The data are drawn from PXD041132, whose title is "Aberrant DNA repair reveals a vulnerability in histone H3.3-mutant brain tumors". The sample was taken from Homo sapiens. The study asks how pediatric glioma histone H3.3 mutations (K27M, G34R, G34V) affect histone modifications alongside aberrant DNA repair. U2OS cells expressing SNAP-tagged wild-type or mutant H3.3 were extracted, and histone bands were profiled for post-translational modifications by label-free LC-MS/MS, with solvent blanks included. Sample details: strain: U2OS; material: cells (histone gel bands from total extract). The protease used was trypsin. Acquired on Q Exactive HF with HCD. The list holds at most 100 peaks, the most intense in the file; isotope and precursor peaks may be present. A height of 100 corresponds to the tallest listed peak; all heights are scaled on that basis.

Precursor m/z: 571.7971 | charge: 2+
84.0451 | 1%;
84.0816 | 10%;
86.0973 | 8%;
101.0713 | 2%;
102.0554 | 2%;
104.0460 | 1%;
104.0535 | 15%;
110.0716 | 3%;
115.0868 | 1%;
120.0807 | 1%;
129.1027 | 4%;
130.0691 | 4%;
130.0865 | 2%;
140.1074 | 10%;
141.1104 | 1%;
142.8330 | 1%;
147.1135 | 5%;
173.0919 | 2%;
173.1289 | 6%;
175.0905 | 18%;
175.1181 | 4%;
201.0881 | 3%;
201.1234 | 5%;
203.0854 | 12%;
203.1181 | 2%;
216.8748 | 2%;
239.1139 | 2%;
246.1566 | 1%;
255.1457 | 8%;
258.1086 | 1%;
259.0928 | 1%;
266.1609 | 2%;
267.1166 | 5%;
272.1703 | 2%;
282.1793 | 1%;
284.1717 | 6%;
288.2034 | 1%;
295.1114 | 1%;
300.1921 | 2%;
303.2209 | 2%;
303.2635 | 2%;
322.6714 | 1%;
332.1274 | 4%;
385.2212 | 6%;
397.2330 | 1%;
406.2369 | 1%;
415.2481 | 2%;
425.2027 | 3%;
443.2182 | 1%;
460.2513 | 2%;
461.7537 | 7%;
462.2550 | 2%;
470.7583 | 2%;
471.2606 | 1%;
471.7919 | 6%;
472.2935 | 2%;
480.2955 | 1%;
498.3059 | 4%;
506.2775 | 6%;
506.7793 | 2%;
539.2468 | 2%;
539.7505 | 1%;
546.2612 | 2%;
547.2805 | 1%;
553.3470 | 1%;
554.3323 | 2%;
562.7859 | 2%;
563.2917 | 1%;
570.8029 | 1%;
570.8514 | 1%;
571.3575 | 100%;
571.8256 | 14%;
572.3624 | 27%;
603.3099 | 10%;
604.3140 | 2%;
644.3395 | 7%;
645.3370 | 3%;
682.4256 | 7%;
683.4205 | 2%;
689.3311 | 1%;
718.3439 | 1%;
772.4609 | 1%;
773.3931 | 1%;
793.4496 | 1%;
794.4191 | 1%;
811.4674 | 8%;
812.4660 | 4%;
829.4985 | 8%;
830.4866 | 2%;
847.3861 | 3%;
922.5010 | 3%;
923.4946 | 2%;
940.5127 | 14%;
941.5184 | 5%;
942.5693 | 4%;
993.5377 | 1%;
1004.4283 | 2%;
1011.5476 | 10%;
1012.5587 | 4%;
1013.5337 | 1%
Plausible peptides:
* MAEEK(+56.03)LTHK, probable, 90%
Mods: propionylation on K5 | Precursor mass error: -0.4 ppm | Intensity explained: 40% | Bonds covered: 8 of 8 | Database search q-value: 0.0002 | From protein: Stathmin (STMN1, P16949) | Order not shown by the fragments: none
Annotation:
m/z 175.0905: a2
m/z 104.0535: immonium M
m/z 940.5127: y7
m/z 203.0854: b2
m/z 84.0816: immonium K-NH3
m/z 1011.5476: y8
m/z 811.4674: y6
m/z 86.0973: immonium L/I
m/z 461.7537: y7-H2O(2+)
m/z 682.4256: y5
m/z 385.2212: y3
m/z 506.2775: y8(2+)
m/z 284.1717: y2
m/z 941.5184: y7 13C
m/z 147.1135: y1
m/z 498.3059: y4
m/z 332.1274: b3
m/z 1012.5587: y8 13C
m/z 129.1027: y1-H2O
m/z 812.4660: y6 13C
m/z 201.0881: internal-AE
m/z 922.5010: y7-H2O
m/z 110.0716: immonium H
m/z 462.2550: y7-H2O(2+) 13C
m/z 266.1609: y2-H2O
m/z 102.0554: immonium E
m/z 173.0919: internal-AE-CO
m/z 506.7793: y8(2+) 13C
m/z 239.1139: internal-TH
m/z 470.7583: y7(2+)
m/z 130.0865: y1-NH3
m/z 793.4496: y6-H2O
m/z 993.5377: y8-H2O
m/z 84.0451: immonium E-H2O
m/z 406.2369: y6(2+)
m/z 397.2330: y6-H2O(2+)
m/z 471.2606: y7(2+) 13C
m/z 480.2955: y4-H2O
m/z 259.0928: internal-EE